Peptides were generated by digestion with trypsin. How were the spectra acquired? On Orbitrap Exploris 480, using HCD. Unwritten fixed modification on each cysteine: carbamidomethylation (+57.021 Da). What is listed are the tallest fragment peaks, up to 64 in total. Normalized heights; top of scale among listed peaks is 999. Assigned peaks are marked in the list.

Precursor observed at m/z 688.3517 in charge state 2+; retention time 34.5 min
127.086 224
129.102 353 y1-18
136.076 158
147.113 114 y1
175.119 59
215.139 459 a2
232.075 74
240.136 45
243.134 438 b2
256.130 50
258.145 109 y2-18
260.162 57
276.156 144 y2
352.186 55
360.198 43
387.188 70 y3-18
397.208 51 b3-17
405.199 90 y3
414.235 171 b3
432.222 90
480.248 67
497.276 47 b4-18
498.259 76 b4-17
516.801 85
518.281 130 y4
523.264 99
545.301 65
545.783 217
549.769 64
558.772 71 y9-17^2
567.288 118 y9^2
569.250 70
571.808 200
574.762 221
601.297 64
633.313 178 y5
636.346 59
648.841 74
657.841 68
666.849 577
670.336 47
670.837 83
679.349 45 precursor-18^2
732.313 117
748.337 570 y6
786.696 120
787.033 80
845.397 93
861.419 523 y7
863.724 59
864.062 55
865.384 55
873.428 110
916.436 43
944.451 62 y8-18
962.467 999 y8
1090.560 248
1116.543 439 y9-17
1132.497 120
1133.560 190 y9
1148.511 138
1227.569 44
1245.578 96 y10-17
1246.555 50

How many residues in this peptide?
Length: 11 residues.

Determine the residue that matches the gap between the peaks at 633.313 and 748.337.
The step is 115.024; aspartate (D) has residue mass 115.027 and matches it.

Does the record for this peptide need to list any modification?
Yes. The peptide carries the following: carbamylation on K3.

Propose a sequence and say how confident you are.
LEK[+43.0058]TIDDLEEK
Conf.: probable, 90%

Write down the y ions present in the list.
y1, y2, y3, y4, y5, y6, y7, y8 and y9.